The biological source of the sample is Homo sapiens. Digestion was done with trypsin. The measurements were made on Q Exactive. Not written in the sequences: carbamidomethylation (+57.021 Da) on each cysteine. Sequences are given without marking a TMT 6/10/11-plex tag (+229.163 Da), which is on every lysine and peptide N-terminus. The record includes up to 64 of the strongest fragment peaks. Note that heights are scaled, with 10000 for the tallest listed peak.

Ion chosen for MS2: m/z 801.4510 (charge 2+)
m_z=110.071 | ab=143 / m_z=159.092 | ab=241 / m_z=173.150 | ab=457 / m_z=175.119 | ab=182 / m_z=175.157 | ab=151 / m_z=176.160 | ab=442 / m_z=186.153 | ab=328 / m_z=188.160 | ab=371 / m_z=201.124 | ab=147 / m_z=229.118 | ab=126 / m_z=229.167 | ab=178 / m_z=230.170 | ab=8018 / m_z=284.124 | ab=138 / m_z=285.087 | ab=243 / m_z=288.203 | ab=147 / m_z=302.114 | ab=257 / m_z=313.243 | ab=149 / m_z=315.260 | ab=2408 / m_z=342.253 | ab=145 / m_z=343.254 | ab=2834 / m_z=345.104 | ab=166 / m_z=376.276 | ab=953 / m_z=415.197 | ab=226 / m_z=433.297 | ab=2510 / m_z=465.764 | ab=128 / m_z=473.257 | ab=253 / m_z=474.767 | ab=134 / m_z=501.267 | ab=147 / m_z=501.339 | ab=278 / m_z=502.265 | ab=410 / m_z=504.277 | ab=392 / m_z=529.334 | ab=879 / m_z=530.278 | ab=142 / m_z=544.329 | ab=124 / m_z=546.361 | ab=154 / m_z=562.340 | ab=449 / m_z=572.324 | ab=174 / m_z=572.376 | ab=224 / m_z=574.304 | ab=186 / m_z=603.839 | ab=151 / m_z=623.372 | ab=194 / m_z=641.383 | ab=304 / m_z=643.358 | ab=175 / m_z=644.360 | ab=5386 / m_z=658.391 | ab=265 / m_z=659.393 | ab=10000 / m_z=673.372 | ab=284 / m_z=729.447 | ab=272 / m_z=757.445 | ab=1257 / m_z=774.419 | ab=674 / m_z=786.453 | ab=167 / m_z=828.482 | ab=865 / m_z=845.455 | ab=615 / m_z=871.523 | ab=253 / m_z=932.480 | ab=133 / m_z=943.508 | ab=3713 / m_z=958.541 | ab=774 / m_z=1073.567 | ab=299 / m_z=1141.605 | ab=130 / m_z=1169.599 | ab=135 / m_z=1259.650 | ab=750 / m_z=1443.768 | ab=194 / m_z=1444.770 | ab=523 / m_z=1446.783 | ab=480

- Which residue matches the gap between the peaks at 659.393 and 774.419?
  The match is aspartate (D): gap 115.026, residue mass 115.027.

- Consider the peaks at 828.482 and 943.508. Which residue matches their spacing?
  A gap of 115.026 fits aspartate (D), residue mass 115.027.

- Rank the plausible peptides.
  IWDLADPEGK, confident, 99%

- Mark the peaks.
  659.393 [y4]; 230.170 [whole tag]; 644.360 [b3]; 943.508 [b6]; 343.254 [b1]; 433.297 [y2]; 315.260 [a1]; 757.445 [b4]; 376.276 [y1]; 529.334 [b2]; 828.482 [b5]; 958.541 [y7]; 1259.650 [y9]; 774.419 [y5]; 845.455 [y6]; 562.340 [y3]; 641.383 [y4-H2O]; 1073.567 [y8]; 501.339 [a2]; 729.447 [a4]; 302.114 [internal WD]; 159.092 [imm(W)]; 415.197 [internal WDL]; 201.124 [internal DL-CO]; 284.124 [internal ADP]; 1169.599 [b8]; 1141.605 [a8]; 229.118 [internal DL]; 544.329 [y3-H2O]

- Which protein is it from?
  Epidermal growth factor receptor substrate 15-like 1 (EPS15L1, Q9UBC2), residues 56 to 65.

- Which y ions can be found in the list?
  y1, y2, y3, y4, y5, y6, y7, y8 and y9.

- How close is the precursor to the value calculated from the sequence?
  +0.5 ppm, based on a calculated m/z of 801.4506.

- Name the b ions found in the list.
  b1, b2, b3, b4, b5, b6 and b8.